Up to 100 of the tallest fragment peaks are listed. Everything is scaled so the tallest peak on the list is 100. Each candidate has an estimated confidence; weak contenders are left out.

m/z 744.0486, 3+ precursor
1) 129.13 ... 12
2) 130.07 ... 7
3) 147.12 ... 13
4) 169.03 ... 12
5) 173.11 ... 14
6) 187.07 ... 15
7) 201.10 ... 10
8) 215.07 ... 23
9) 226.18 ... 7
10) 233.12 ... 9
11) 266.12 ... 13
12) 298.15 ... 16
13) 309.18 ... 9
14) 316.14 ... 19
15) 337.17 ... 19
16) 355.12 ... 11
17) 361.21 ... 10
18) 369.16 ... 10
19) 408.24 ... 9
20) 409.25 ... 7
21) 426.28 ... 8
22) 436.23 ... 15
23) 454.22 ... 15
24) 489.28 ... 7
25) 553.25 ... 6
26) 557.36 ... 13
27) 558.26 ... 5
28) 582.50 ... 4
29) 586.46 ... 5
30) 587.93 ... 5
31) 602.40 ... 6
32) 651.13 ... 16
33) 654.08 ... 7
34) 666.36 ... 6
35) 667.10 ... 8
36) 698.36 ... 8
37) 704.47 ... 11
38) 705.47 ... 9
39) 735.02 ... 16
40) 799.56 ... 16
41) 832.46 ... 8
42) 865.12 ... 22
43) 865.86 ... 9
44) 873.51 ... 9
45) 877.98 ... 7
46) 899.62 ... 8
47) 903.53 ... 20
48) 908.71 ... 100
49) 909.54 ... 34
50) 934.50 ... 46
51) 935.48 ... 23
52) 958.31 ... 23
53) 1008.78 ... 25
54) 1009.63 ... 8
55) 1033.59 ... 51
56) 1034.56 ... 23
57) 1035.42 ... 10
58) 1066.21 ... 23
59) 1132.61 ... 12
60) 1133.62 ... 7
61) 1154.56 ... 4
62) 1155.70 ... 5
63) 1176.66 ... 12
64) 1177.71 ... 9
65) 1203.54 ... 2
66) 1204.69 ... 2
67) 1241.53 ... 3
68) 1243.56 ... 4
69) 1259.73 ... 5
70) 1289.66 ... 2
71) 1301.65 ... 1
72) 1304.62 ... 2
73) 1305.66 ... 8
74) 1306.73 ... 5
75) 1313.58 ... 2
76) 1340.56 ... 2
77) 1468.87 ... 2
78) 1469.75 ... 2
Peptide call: VDTVSMEYESSVAKFPVTIK
Posterior probability: 99%
Modified residues: none | Chemical formula: C100H160N22O33S | Monoisotopic mass: 2229.1239 Da | Intensity explained: 52% | Bonds covered: 15 of 19 | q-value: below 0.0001 | Protein match: Beta-1,4 N-acetylgalactosaminyltransferase 2 (B4galnt2, Q09199) | Position in protein: 228-247 | Organism: Mus musculus | Neutral mass: 2229.124 Da | Order not fixed by the main ion series: S10-V12, P16-V17, T18-I19
Ions assigned: 908.71 [y16++]; 1033.59 [b19-H2O++]; 1008.78 [y18++]; 215.07 [b2+]; 958.31 [y17++]; 1066.21 [y19++]; 865.12 [y15++]; 903.53 [y8+]; 316.14 [b3+]; 799.56 [y14++]; 298.15 [b3-H2O+]; 735.02 [y13++]; 187.07 [a2+]; 436.23 [y12+++]; 147.12 [y1+]; 557.36 [y5+]; 129.13 [y1-H2O+]; 1176.66 [y11+]; 704.47 [y6+]; 361.21 [y3+]; 1177.71 [y11+ isotope]; 832.46 [y7+]; 1305.66 [y12+]; 899.62 [y16-H2O++]; 558.26 [y5+ isotope]; 1306.73 [y12+ isotope]; 1468.87 [y13+]; 1469.75 [y13+ isotope]

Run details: The sample originates from Mus musculus. Proteins were subjected to digestion with trypsin. Note that fragmentation was by HCD. Low-resolution MS/MS; allow 0.5 m/z on fragment masses.